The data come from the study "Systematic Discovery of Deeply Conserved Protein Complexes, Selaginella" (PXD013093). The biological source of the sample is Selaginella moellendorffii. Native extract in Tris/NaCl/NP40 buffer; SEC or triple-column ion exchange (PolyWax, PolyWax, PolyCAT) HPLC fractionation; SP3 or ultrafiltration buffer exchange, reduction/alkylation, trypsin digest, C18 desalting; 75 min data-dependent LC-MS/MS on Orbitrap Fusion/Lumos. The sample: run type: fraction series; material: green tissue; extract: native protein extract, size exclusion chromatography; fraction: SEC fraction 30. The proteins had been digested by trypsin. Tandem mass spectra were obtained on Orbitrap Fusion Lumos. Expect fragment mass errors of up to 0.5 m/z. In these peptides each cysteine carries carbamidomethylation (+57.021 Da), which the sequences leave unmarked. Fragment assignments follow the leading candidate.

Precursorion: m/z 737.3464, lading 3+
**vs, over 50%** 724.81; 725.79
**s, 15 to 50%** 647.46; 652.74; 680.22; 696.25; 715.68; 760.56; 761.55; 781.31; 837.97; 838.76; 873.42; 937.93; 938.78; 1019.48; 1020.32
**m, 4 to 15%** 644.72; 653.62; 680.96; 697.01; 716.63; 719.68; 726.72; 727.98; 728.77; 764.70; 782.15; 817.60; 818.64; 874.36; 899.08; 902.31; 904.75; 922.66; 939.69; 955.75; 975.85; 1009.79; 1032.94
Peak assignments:
b12^2: 644.72
b16^2: 837.97
y8: 922.66
Potential peptides: {"HGMELFSQGDVSGSLEQFNK": "good, 90%"}
PTMs: none
Elemental formula: C95H144N26O33S
Precursor mass error: +2.9 ppm
Explained intensity: 5%
Bonds covered: 2 of 19
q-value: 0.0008
Measured neutral mass: 2209.017 Da
Residues the ladder does not order: H1-S12, G13-E16, Q17-K20